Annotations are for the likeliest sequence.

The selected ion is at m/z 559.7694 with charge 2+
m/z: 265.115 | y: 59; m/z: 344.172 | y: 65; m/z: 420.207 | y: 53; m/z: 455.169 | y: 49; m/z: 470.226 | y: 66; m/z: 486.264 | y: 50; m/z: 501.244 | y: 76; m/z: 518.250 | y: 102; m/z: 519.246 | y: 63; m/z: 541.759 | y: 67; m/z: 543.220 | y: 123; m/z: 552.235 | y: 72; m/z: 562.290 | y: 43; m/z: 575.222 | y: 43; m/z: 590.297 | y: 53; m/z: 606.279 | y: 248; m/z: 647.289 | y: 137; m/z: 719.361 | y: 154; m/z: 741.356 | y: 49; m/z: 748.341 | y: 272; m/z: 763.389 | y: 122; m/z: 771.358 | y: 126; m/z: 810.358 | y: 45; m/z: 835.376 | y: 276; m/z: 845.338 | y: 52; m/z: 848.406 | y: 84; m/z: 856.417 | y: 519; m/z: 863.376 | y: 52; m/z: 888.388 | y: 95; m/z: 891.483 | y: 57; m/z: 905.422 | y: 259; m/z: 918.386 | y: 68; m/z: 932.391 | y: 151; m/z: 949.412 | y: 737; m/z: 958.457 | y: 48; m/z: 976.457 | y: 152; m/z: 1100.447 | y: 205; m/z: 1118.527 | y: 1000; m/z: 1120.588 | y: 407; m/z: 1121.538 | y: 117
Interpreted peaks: y4 519.25; y5 606.28; y6 719.36; y7 848.41; y8 905.42; y9 976.46; y8-NH3 888.39; y9-H2O 958.46; precursor 1118.53
Candidates: {"AAAGELSSEQR": "99%"}
Calculated monoisotopic mass: 1117.5364 Da; Precursor error: -10.8 ppm; Intensity explained: 33%; Protein: Uncharacterized protein (PDIGIT_LOCUS2386, A0A9W4U6P0)

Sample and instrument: The material is from Periconia digitata. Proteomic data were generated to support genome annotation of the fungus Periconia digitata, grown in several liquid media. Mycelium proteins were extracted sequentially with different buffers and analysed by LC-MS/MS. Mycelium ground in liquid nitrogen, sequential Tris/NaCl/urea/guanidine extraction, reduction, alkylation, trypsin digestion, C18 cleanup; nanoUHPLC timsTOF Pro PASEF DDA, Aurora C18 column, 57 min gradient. Sample conditions: strain: Y3 (CNCM I-4278); material: mycelium. Proteins were cut into peptides with trypsin. These spectra were measured on timsTOF Pro.